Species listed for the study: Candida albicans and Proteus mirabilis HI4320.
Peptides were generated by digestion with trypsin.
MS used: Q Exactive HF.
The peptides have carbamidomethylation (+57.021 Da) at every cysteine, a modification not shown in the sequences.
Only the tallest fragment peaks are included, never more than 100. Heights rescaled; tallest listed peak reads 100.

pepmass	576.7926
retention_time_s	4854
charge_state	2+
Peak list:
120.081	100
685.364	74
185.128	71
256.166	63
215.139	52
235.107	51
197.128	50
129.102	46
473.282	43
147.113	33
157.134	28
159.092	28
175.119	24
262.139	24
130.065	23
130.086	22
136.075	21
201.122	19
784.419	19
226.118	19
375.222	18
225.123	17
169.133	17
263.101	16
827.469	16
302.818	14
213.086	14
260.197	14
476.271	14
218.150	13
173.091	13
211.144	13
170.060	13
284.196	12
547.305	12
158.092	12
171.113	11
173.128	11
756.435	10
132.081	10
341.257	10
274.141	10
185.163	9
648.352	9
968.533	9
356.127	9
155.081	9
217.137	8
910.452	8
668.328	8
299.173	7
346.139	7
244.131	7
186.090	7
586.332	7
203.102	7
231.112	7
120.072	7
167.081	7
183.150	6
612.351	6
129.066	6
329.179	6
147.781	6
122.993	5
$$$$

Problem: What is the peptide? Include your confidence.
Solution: ELDFTATLDK
Reliability: 0.99

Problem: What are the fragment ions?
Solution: 147.113 -> y1 | 262.139 -> y2 | 375.222 -> y3 | 476.271 -> y4 | 547.305 -> y5 | 648.352 -> y6 | 910.452 -> y8 | 129.102 -> y1-H2O | 130.086 -> y1-NH3 | 244.131 -> y2-H2O | 225.123 -> b2-H2O | 215.139 -> a2 | 274.141 -> internal TAT | 120.081 -> immonium F

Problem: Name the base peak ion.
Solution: m/z 120.081 is immonium F: the immonium ion of phenylalanine.